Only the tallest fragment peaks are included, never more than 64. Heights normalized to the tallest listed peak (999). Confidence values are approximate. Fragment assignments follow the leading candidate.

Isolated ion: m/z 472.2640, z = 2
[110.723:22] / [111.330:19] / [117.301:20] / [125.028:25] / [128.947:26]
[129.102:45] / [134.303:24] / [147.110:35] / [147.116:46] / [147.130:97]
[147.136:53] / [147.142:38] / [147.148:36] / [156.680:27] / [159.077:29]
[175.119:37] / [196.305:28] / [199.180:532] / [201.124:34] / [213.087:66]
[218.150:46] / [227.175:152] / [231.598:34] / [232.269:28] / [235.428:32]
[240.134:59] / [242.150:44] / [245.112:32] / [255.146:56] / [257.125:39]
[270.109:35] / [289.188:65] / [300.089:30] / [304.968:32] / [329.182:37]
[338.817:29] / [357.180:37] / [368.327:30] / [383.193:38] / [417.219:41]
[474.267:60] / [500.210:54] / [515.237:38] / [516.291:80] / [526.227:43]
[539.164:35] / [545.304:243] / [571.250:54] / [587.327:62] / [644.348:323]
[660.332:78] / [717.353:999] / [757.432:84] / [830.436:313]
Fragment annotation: 218.150 = y2 | 289.188 = y3 | 474.267 = y5 | 545.304 = y6 | 660.332 = y7 | 717.353 = y8 | 830.436 = y9 | 227.175 = b2 | 129.102 = y1-18 | 201.124 = y2-17 | 199.180 = a2 | 257.125 = internal-AGQ | 357.180 = internal-LGDA
Match: ILGDAGQAAK - 0.99
Error: +0.0 ppm; Share of listed intensity explained: 57%; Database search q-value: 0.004; Taxon: Streptococcus pneumoniae; Observed mass: 942.513 Da; Order not fixed by the main ion series: G6-Q7, A9-K10

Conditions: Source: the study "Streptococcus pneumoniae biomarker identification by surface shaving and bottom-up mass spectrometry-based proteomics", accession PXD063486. Sample organism: Streptococcus pneumoniae. Conditions of this sample: strain: CCUG 17113; material: intact cells (surface-shaved peptides); medium: Columbia agar with 5% horse blood; time: 18 h (stationary phase); extract: trypsin surface shaving; method: Orbitrap Fusion Lumos, DDA. Proteolysis: trypsin.